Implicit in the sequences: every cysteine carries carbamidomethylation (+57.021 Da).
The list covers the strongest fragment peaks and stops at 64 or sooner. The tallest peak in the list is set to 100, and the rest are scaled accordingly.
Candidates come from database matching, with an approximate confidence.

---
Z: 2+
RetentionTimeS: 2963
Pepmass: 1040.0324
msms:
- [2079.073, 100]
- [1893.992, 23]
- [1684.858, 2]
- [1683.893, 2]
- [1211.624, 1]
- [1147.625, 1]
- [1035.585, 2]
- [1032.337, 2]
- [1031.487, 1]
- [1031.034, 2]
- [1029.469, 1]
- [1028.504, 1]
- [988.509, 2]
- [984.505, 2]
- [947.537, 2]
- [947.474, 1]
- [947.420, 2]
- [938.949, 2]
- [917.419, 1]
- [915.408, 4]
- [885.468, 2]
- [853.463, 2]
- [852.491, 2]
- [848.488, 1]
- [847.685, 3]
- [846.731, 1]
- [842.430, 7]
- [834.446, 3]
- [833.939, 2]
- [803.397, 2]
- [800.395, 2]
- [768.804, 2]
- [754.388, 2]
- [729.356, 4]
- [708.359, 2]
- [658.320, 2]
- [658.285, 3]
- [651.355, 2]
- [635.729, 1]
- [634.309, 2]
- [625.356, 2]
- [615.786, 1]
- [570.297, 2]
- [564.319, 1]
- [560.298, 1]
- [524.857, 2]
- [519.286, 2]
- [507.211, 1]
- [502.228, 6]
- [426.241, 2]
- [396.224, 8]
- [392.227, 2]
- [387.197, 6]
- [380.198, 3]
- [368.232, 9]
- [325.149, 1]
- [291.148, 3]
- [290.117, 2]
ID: NAPIPASSLSILDAAGVDPDR
How sure: high, 99%
Other possibilities: none
Formula: C89H147N25O32; Calculated monoisotopic mass: 2078.0644 Da; Explained intensity: 71%; Cleavages seen: 11 of 20; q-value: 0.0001; From protein: Zn-dependent protease TldD (CCNA_03522, A0A0H3CDI5); Location: 2-22; Order not shown by the fragments: N1-A2, P3-I4, P5-A6, S8-I11, G16-V17, P19-R21
Peak labels:
368.232 a4
387.197 y3
396.224 b4
502.228 y4
564.319 b6
634.309 b7-NH3
651.355 b7
658.320 y6
729.356 y7
800.395 y8
834.446 b9-NH3
842.430 y17²⁺
915.408 y9
1028.504 y10
1031.034 parent-H2O²⁺
1147.625 b12-NH3
1893.992 y19
2079.073 parent

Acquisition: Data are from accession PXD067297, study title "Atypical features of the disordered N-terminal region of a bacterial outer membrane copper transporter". Sample: Caulobacter vibrioides NA1000. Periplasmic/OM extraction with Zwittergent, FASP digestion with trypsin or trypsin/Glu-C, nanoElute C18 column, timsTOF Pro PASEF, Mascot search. Sample details: strain: NA1000; medium: PYE. Cleavage enzyme: trypsin. Instrument: timsTOF Pro.